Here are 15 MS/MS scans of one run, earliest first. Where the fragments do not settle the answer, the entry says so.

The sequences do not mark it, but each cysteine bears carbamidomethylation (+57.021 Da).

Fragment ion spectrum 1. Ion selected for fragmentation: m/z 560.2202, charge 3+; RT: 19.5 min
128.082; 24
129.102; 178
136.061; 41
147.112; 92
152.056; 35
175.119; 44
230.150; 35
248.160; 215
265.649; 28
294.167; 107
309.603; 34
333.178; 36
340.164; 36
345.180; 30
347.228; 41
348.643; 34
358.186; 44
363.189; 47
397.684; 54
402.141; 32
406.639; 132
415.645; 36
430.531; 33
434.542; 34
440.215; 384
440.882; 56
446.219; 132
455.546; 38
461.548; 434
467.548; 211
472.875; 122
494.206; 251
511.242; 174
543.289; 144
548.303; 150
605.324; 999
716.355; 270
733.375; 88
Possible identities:
1) AS[Phospho]SHSS[Phospho]QTQGGGSVTK: very weak, 15%
2) ASS[Phospho]HSS[Phospho]QTQGGGSVTK: very weak, 15%
3) ASSHS[Phospho]S[Phospho]QTQGGGSVTK: very weak, 15%
4) AS[Phospho]SHS[Phospho]SQTQGGGSVTK: very weak, 15%
Localization is not certain.
Peak labels (best match):
m/z 129.10: y1-H2O
m/z 147.11: y1
m/z 230.15: y2-H2O
m/z 248.16: y2
m/z 265.65: y6-H2O(2+)
m/z 347.23: y3
m/z 358.19: y8-H2O(2+)
m/z 548.30: y6
m/z 605.32: y7
m/z 716.36: y8-NH3
m/z 733.38: y8

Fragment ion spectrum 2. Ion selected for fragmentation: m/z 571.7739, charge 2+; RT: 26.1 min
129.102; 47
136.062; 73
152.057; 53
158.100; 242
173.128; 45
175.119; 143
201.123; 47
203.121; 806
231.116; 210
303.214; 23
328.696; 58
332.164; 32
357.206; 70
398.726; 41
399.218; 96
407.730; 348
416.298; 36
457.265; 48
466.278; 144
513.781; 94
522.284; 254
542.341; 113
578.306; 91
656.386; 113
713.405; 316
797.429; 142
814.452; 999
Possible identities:
1) MVTGNGS[Phospho]LKR: very strong, 99%
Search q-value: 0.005
Protein match: DNA mismatch repair protein Msh6 (MSH6, P52701)
Location: 303-312
Stretches of unproven order: M1-V2, G4-S7
Peak labels:
m/z 173.13: int VT-CO
m/z 175.12: y1
m/z 201.12: int VT
m/z 203.12: a2
m/z 231.12: b2
m/z 303.21: y2
m/z 328.70: y6-H3PO4(2+)
m/z 332.16: b3
m/z 357.21: y7-H3PO4(2+)
m/z 407.73: y8-H3PO4(2+)
m/z 416.30: y3
m/z 457.27: y9-H3PO4(2+)
m/z 542.34: y5-H3PO4
m/z 656.39: y6-H3PO4
m/z 713.41: y7-H3PO4
m/z 814.45: y8-H3PO4

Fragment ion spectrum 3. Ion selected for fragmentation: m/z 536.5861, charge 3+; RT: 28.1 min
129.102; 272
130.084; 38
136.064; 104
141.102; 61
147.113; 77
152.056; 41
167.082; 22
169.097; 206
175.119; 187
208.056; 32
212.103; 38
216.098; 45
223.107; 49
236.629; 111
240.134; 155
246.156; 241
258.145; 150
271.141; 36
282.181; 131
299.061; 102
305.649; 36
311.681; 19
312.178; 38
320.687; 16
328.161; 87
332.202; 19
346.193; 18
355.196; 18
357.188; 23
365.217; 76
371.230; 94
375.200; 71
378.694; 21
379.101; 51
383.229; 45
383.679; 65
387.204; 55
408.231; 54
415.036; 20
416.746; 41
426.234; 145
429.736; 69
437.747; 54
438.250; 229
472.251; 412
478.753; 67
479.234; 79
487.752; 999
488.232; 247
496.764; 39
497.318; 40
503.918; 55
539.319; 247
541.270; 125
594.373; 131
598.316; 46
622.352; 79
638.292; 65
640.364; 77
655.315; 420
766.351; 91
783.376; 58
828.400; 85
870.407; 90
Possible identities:
1) KEPAITSQNS[Phospho]PEAR: very strong, 99%
Protein match: Transcription elongation factor A protein 1 (TCEA1, P23193)
Location: 91-104
Stretches of unproven order: K1-E2, S7-S10
Peak labels:
m/z 169.10: b3-H2O(2+)
m/z 175.12: y1
m/z 216.10: int SQ
m/z 236.63: y4(2+)
m/z 240.13: b2-H2O
m/z 246.16: y2
m/z 258.15: b2
m/z 271.14: y5-H3PO4(2+)
m/z 282.18: int PAI
m/z 311.68: b6-H2O(2+)
m/z 320.69: b6(2+)
m/z 328.16: y6-H3PO4(2+)
m/z 355.20: b3
m/z 357.19: y3-H2O
m/z 375.20: y3
m/z 379.10: int NS[Phospho]P
m/z 383.23: int PAIT
m/z 426.23: b4
m/z 472.25: y4
m/z 539.32: b5
m/z 541.27: y5-H3PO4
m/z 598.32: int PAITSQ
m/z 622.35: b6-H2O
m/z 640.36: b6
m/z 655.32: y6-H3PO4
m/z 783.38: y7-H3PO4
m/z 870.41: y8-H3PO4

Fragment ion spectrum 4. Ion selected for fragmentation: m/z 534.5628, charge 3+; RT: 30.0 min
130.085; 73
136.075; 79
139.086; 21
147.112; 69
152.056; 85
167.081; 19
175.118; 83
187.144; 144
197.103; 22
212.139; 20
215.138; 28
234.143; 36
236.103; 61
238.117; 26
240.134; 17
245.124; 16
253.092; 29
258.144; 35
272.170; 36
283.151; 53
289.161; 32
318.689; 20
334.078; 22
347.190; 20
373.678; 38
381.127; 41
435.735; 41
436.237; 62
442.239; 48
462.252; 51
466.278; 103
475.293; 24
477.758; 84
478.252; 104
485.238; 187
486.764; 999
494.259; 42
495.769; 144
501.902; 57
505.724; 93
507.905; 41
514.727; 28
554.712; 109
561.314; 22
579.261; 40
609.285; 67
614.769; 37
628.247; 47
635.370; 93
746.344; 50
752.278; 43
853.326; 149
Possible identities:
1) GRS[Phospho]PSQYHDFAEK: very strong, 98%
Protein match: Transcription factor 20 (TCF20, Q9UGU0)
Location: 1003-1015
Stretches of unproven order: G1-S3, P4-Y7, A11-E12
Peak labels:
m/z 130.09: y1-NH3
m/z 136.08: immonium Y
m/z 147.11: y1
m/z 197.10: b2-NH3
m/z 258.14: y2-H2O
m/z 283.15: b3-H3PO4
m/z 347.19: y3
m/z 373.68: y6(2+)
m/z 381.13: b3
m/z 494.26: y4
m/z 501.90: prec-H3PO4(3+)
m/z 505.72: b9-H3PO4(2+)
m/z 554.71: b9(2+)
m/z 579.26: b10-H3PO4(2+)
m/z 609.29: y5
m/z 628.25: b10(2+)
m/z 746.34: y6

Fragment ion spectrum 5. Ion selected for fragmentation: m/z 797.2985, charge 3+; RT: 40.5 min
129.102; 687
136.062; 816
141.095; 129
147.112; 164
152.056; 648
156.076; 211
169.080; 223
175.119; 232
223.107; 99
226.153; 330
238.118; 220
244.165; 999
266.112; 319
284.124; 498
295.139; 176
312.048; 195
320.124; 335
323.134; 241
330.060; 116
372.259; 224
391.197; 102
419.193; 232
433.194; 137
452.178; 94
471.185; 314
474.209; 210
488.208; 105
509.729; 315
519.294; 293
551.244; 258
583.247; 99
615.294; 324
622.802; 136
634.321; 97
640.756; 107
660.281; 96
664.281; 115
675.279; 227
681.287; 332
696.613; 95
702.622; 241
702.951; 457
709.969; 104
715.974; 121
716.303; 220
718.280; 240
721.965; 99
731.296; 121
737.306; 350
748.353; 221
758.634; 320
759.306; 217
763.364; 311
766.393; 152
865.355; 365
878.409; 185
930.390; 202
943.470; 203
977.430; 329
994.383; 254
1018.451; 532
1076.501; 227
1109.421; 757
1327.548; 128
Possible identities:
1) EGPGEEHFEDM[Oxidation]AS[Phospho]DEDM[Oxidation]KPK: very strong, 99%
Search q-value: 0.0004
Protein match: AT-rich interactive domain-containing protein 3A (ARID3A, Q99856)
Location: 107-126
Stretches of unproven order: E1-P3, G4-D14
Peak labels:
m/z 129.10: y1-H2O
m/z 147.11: y1
m/z 226.15: y2-H2O
m/z 244.17: y2
m/z 266.11: b3-H2O
m/z 284.12: b3
m/z 323.13: b4-H2O
m/z 372.26: y3
m/z 452.18: b5-H2O
m/z 474.21: y8-H3PO4(2+)
m/z 509.73: y9-H3PO4(2+)
m/z 519.29: y4
m/z 583.25: y10-H3PO4(2+)
m/z 634.32: y5
m/z 640.76: y11-H3PO4(2+)
m/z 718.28: b7-H2O
m/z 763.36: y6
m/z 994.38: b9-H2O
m/z 1018.45: y9-H3PO4
m/z 1109.42: b10-H2O

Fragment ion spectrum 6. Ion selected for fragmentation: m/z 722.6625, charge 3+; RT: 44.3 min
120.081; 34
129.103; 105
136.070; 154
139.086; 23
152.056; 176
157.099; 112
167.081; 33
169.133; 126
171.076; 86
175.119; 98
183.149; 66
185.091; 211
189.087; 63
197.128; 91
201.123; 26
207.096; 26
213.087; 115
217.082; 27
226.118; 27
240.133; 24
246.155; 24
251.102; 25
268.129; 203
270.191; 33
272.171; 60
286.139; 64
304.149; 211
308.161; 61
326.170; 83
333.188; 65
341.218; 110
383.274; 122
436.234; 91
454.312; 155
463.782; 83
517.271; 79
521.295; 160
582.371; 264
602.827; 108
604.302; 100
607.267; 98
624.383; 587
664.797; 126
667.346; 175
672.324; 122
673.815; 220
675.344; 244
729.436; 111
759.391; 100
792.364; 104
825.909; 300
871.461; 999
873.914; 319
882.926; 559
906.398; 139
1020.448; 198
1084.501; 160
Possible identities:
1) RIIAQFS[Phospho]KDYETTDNPST: very strong, 99%
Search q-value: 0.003
Protein match: NHS-like protein 2 (NHSL2, Q5HYW2)
Location: 1208-1225
Stretches of unproven order: R1-I2, S7-N15, S17-T18
Peak labels:
m/z 120.08: immonium F
m/z 189.09: y2-H2O
m/z 207.10: y2
m/z 270.19: b2
m/z 286.14: y3-H2O
m/z 304.15: y3
m/z 383.27: b3
m/z 454.31: b4
m/z 463.78: b8-H3PO4(2+)
m/z 521.30: b9-H3PO4(2+)
m/z 582.37: b5
m/z 602.83: b10-H3PO4(2+)
m/z 667.35: b11-H3PO4(2+)
m/z 729.44: b6
m/z 825.91: b14-H3PO4(2+)
m/z 882.93: b15-H3PO4(2+)

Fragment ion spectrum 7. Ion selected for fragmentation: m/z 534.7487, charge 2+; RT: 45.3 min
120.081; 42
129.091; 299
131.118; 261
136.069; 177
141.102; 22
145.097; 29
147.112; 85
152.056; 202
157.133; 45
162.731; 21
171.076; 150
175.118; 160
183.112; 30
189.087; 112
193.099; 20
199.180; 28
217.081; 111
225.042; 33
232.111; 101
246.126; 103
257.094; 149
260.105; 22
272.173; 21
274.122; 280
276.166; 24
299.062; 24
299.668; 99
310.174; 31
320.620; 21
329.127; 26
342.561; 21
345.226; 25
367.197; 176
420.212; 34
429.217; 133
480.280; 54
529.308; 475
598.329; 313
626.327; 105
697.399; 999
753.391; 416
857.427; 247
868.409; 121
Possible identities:
1) LCVS[Phospho]PSGLR: very strong, 99%
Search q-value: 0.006
Protein match: TBC1 domain family member 1 (TBC1D1, Q86TI0)
Location: 66-74
Stretches of unproven order: L1-C2, V3-S4, P5-S6, G7-L8
Peak labels:
m/z 175.12: y1
m/z 232.11: int CV-CO
m/z 246.13: a2
m/z 260.11: int CV
m/z 274.12: b2
m/z 299.67: y6-H3PO4(2+)
m/z 345.23: y3
m/z 429.22: y8-H3PO4(2+)
m/z 529.31: y5
m/z 598.33: y6-H3PO4
m/z 697.40: y7-H3PO4
m/z 857.43: y8-H3PO4

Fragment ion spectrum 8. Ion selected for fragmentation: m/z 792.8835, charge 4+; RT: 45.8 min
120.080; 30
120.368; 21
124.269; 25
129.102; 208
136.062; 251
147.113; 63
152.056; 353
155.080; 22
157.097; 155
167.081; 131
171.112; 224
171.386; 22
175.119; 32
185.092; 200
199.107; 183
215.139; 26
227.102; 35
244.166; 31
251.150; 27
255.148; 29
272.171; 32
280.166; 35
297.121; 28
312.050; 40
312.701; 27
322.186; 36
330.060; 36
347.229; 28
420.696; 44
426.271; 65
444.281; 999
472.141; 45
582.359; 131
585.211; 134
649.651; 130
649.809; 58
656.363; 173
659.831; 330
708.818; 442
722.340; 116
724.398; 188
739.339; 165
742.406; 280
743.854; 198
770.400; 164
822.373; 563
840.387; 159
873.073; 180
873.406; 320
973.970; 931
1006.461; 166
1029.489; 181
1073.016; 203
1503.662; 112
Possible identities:
1) KGS[Phospho]LSSVTPSPTPENEDLHAATVNPDPSLK: weak, 40%
2) KGSLS[Phospho]SVTPSPTPENEDLHAATVNPDPSLK: very weak, 30%
3) KGSLSS[Phospho]VTPSPTPENEDLHAATVNPDPSLK: very weak, 20%
Localization is not certain.
Protein match: Isoform 2 of Amyloid beta precursor protein binding family B member 2 (APBB2, Q92870-2)
Location: 332-361
Peak labels (best match):
m/z 129.10: y1-H2O
m/z 147.11: y1
m/z 157.10: int PS-CO
m/z 167.08: int PS-H2O
m/z 171.11: int TP-CO
m/z 185.09: int PS
m/z 199.11: int TP
m/z 227.10: int PE
m/z 251.15: int LH
m/z 255.15: b3-H3PO4
m/z 322.19: int LHA
m/z 347.23: y3
m/z 420.70: b8(2+)
m/z 426.27: y4-H2O
m/z 444.28: y4
m/z 585.21: int PENED
m/z 649.65: y18(3+)
m/z 656.36: y6
m/z 739.34: b7
m/z 742.41: b8-H3PO4
m/z 770.40: y7
m/z 822.37: b8-H2O
m/z 840.39: b8
m/z 973.97: y18(2+)
m/z 1006.46: b10-H2O
m/z 1073.02: y20(2+)

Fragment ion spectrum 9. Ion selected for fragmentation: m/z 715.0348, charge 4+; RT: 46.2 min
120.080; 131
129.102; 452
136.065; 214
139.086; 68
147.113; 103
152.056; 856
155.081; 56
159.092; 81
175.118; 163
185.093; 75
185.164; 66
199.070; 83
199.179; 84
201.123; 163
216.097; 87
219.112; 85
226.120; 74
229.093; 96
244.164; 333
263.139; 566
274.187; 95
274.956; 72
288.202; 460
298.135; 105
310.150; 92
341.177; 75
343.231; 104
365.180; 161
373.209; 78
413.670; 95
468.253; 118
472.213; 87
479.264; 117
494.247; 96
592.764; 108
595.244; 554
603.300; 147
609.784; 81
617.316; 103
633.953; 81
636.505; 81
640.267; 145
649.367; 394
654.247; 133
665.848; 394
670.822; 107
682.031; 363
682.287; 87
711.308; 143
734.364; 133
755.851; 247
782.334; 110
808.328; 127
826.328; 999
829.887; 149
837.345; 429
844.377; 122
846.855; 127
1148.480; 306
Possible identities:
1) TAHNSEADLEES[Phospho]FNEHELEPSS[Phospho]PK: moderate, 75%
2) TAHNSEADLEES[Phospho]FNEHELEPS[Phospho]SPK: very weak, 15%
Localization is not certain.
Protein match: PHD finger protein 6 (PHF6, Q8IWS0)
Location: 134-157
Peak labels (best match):
m/z 120.08: immonium F
m/z 129.10: y1-H2O
m/z 147.11: y1
m/z 155.08: b2-H2O
m/z 244.16: y2
m/z 310.15: b3
m/z 413.67: b8(2+)
m/z 595.24: y5
m/z 640.27: b6
m/z 711.31: b7
m/z 808.33: b8-H2O
m/z 826.33: b8

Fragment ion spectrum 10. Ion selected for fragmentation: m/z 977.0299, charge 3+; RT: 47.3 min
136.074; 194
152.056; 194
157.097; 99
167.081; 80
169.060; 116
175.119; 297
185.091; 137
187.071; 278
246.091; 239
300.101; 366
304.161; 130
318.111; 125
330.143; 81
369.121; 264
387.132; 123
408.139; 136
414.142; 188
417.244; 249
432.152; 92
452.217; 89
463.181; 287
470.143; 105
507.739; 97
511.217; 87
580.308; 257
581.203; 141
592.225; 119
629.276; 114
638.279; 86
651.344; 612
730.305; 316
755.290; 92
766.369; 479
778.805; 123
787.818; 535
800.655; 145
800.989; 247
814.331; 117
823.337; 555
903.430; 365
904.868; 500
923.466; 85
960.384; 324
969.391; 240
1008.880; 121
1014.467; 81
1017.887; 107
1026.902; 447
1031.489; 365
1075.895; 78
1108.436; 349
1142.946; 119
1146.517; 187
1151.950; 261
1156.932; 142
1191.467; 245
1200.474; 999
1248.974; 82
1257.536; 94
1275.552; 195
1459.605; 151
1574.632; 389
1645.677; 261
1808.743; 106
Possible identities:
1) EGMNPSYDEYADS[Phospho]DEDQHDAYLER: very strong, 99%
Protein match: FACT complex subunit SSRP1 (SSRP1, Q08945)
Location: 432-455
Stretches of unproven order: E1-G2, P5-Y7, D8-D14
Peak labels:
m/z 136.07: immonium Y
m/z 157.10: int PS-CO
m/z 167.08: int PS-H2O
m/z 169.06: b2-H2O
m/z 175.12: y1
m/z 185.09: int PS
m/z 187.07: b2
m/z 246.09: int MN
m/z 300.10: b3-H2O
m/z 304.16: y2
m/z 318.11: b3
m/z 408.14: int YDE
m/z 414.14: b4-H2O
m/z 417.24: y3
m/z 432.15: b4
m/z 452.22: y7(2+)
m/z 463.18: int PSYD
m/z 507.74: y8-NH3(2+)
m/z 580.31: y4
m/z 592.23: int PSYDE
m/z 629.28: y10-H2O(2+)
m/z 638.28: y10(2+)
m/z 651.34: y5
m/z 730.31: y12-H3PO4(2+)
m/z 755.29: int PSYDEY
m/z 766.37: y6
m/z 787.82: y13-H3PO4(2+)
m/z 823.34: y14-H3PO4(2+)
m/z 903.43: y7
m/z 904.87: y15-H3PO4(2+)
m/z 969.39: y16-H3PO4(2+)
m/z 1014.47: y8-NH3
m/z 1026.90: y17-H3PO4(2+)
m/z 1031.49: y8
m/z 1075.90: y17(2+)
m/z 1108.44: y18-H3PO4(2+)
m/z 1146.52: y9
m/z 1151.95: y19-H3PO4(2+)
m/z 1200.47: y20-H3PO4(2+)
m/z 1257.54: y10-H2O
m/z 1275.55: y10
m/z 1459.61: y12-H3PO4
m/z 1574.63: y13-H3PO4
m/z 1645.68: y14-H3PO4
m/z 1808.74: y15-H3PO4

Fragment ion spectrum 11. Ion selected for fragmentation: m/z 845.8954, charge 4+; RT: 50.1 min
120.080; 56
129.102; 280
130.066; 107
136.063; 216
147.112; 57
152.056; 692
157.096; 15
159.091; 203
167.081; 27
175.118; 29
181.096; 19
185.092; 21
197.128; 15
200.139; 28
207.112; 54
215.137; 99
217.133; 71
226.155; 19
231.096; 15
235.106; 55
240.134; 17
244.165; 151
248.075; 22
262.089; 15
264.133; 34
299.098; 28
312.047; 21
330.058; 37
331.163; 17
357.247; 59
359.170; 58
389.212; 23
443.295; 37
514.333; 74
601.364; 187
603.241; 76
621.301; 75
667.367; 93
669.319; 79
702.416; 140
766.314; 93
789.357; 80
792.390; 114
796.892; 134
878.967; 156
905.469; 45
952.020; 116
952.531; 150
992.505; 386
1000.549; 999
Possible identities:
1) SKSS[Phospho]PTS[Phospho]PTSCTPPPRPPVLEEWTSAAKPK: very weak, 15%
2) SKSS[Phospho]PTSPTSCT[Phospho]PPPRPPVLEEWTSAAKPK: very weak, 10%
3) SKSSPTS[Phospho]PTSCT[Phospho]PPPRPPVLEEWTSAAKPK: very weak, 5%
4) S[Phospho]KSSPTS[Phospho]PTSCTPPPRPPVLEEWTSAAKPK: very weak, 5%
Localization is not certain.
Peak labels (best match):
m/z 129.10: y1-H2O
m/z 147.11: y1
m/z 159.09: immonium W
m/z 226.16: y2-H2O
m/z 244.17: y2
m/z 331.16: int TSAA
m/z 443.30: y4
m/z 514.33: y5
m/z 601.36: y6
m/z 667.37: y18(3+)
m/z 702.42: y7
m/z 952.02: y17(2+)
m/z 1000.55: y18(2+)

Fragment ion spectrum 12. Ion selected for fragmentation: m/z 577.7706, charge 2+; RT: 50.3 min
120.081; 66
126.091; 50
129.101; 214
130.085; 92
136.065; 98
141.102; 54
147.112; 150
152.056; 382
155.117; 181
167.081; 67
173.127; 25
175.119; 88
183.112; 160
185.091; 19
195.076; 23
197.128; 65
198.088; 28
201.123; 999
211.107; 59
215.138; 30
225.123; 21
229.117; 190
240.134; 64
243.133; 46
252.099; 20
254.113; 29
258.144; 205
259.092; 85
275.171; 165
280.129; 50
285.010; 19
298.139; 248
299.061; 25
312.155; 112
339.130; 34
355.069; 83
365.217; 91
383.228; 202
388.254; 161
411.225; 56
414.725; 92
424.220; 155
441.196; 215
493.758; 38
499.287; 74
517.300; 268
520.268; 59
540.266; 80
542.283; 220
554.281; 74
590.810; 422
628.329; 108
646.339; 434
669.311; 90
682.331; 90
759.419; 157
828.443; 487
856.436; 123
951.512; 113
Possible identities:
1) DLS[Phospho]LEEIQK: very strong, 99%
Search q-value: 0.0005
Stretches of unproven order: D1-L2
Peak labels:
m/z 129.10: y1-H2O
m/z 130.09: y1-NH3
m/z 147.11: y1
m/z 201.12: a2
m/z 211.11: b2-H2O
m/z 215.14: int LE-CO
m/z 225.12: int LE-H2O
m/z 229.12: b2
m/z 243.13: int LE
m/z 258.14: y2-NH3
m/z 259.09: int EE
m/z 275.17: y2
m/z 298.14: b3-H3PO4
m/z 388.25: y3
m/z 411.23: b4-H3PO4
m/z 414.73: y7-H3PO4(2+)
m/z 499.29: y4-H2O
m/z 517.30: y4
m/z 540.27: b5-H3PO4
m/z 628.33: y5-H2O
m/z 646.34: y5
m/z 669.31: b6-H3PO4
m/z 759.42: y6
m/z 828.44: y7-H3PO4

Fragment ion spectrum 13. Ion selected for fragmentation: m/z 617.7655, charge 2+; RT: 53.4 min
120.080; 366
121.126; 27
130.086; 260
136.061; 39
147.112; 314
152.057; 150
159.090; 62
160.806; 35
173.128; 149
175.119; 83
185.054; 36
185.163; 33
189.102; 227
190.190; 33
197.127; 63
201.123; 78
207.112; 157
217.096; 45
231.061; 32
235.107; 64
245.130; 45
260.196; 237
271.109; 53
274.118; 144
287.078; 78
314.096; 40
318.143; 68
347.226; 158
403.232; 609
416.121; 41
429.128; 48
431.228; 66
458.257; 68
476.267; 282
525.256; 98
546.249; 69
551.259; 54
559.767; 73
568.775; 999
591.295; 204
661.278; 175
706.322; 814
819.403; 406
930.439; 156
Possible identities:
1) SFT[Phospho]LDDESLK: weak, 55%
2) S[Phospho]FTLDDESLK: weak, 45%
Localization is not certain.
Protein match: Proline and serine-rich protein 2 (PROSER2, Q86WR7)
Location: 43-52
Peak labels (best match):
m/z 120.08: immonium F
m/z 130.09: y1-NH3
m/z 147.11: y1
m/z 173.13: int SL-CO
m/z 201.12: int SL
m/z 207.11: a2
m/z 217.10: b2-H2O
m/z 231.06: int DD
m/z 235.11: b2
m/z 260.20: y2
m/z 318.14: b3-H3PO4
m/z 347.23: y3
m/z 416.12: b3
m/z 431.23: b4-H3PO4
m/z 458.26: y4-H2O
m/z 476.27: y4
m/z 525.26: y9-H3PO4(2+)
m/z 546.25: b5-H3PO4
m/z 568.78: prec-H3PO4(2+)
m/z 591.30: y5
m/z 661.28: b6-H3PO4
m/z 706.32: y6
m/z 819.40: y7

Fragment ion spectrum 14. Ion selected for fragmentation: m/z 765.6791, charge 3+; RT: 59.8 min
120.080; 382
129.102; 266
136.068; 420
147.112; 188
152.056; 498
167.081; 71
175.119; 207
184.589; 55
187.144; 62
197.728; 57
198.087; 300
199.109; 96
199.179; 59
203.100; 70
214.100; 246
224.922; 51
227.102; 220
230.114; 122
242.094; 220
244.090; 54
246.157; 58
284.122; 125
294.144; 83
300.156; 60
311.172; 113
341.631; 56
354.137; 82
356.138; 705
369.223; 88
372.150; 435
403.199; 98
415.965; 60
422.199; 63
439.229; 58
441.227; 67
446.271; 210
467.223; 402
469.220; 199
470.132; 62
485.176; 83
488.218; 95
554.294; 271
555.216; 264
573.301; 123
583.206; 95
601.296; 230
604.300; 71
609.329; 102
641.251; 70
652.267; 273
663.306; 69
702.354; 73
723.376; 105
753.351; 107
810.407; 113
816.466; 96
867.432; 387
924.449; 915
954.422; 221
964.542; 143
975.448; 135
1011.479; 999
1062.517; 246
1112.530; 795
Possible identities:
1) S[Phospho]SSQIPEGFGLTSGGSNYSLAR: weak, 50%
2) SSS[Phospho]QIPEGFGLTSGGSNYSLAR: very weak, 25%
3) SS[Phospho]SQIPEGFGLTSGGSNYSLAR: very weak, 20%
Localization is not certain.
Protein match: WD repeat-containing protein 7 (WDR7, Q9Y4E6)
Location: 1152-1173
Peak labels (best match):
m/z 120.08: immonium F
m/z 175.12: y1
m/z 244.09: b3-H3PO4
m/z 246.16: y2
m/z 284.12: int PEG
m/z 372.15: b4-H3PO4
m/z 446.27: y4
m/z 470.13: b4
m/z 555.22: a5
m/z 583.21: b5
m/z 601.30: int PEGFGL
m/z 604.30: y12-H2O(2+)
m/z 609.33: y5
m/z 723.38: y6
m/z 810.41: y7
m/z 867.43: y8
m/z 924.45: y9
m/z 1011.48: y10
m/z 1112.53: y11

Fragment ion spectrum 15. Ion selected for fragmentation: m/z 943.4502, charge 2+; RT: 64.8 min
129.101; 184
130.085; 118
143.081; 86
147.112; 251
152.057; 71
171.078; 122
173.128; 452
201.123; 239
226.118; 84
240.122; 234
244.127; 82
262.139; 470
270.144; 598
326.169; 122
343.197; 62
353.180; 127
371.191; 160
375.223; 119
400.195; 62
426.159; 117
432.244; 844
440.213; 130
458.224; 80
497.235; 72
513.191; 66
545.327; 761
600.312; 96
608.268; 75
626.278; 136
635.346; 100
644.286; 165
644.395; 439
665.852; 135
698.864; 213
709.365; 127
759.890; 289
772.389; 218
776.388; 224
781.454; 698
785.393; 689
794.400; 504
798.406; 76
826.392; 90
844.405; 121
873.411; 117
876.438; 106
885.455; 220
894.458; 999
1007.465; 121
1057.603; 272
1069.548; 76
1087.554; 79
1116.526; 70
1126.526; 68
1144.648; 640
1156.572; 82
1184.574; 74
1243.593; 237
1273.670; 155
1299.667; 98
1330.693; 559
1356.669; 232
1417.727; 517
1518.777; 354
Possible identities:
1) SLS[Phospho]TSGESLYHVLGLDK: very strong, 99%
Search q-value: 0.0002
Protein match: DnaJ homolog subfamily C member 5 (DNAJC5, Q9H3Z4)
Location: 8-24
Stretches of unproven order: S1-L2, E7-S8, L9-Y10
Peak labels:
m/z 129.10: y1-H2O
m/z 130.09: y1-NH3
m/z 147.11: y1
m/z 173.13: a2
m/z 201.12: b2
m/z 244.13: y2-H2O
m/z 262.14: y2
m/z 270.14: b3-H3PO4
m/z 371.19: b4-H3PO4
m/z 375.22: y3
m/z 400.20: int YHV
m/z 432.24: y4
m/z 458.22: b5-H3PO4
m/z 545.33: y5
m/z 644.29: b7-H3PO4
m/z 644.40: y6
m/z 665.85: y12(2+)
m/z 709.37: y13(2+)
m/z 759.89: y14(2+)
m/z 781.45: y7
m/z 794.40: y15-H3PO4(2+)
m/z 844.41: b9-H3PO4
m/z 894.46: prec-H3PO4(2+)
m/z 1007.47: b10-H3PO4
m/z 1057.60: y9
m/z 1243.59: b12-H3PO4
m/z 1273.67: y11
m/z 1330.69: y12
m/z 1356.67: b13-H3PO4
m/z 1417.73: y13
m/z 1518.78: y14

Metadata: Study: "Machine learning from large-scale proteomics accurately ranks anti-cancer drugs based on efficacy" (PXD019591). organism=Homo sapiens. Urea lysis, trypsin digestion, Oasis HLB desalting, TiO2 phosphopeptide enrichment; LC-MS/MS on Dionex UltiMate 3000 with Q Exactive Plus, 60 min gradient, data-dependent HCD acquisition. Experimental condition: material: cancer cell line. The digestion used trypsin. Acquisition instrument: Q Exactive Plus.